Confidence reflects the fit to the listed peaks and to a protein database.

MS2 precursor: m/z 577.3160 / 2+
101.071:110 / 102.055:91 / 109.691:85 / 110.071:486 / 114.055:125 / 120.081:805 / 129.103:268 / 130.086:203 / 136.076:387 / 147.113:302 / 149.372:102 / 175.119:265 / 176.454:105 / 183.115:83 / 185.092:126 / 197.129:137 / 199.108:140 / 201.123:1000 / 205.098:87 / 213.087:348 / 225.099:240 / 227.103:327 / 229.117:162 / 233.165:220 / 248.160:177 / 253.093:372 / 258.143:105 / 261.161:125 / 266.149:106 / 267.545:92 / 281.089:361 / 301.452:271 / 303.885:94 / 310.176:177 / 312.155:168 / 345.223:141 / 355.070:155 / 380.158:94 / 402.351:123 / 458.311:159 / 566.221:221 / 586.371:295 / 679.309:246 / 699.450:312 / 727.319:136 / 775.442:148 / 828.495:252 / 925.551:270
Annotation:
101.071: immonium Q
102.055: immonium E
114.055: b1
175.119: y1
345.223: y3
458.311: y4
586.371: y5
699.450: y6
828.495: y7
925.551: y8
Best match: [Acetyl]-ADPELQLVAR
Probability correct: 0.99
Other candidates: n/a
Elemental formula: C50H84N14O17
Calculated mass: 1152.6139 Da
Residues the ladder does not order: V8-A9

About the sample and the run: Sample organism: Sus scrofa domesticus. Protease: trypsin. Run on Q Exactive HF, fragmented with HCD.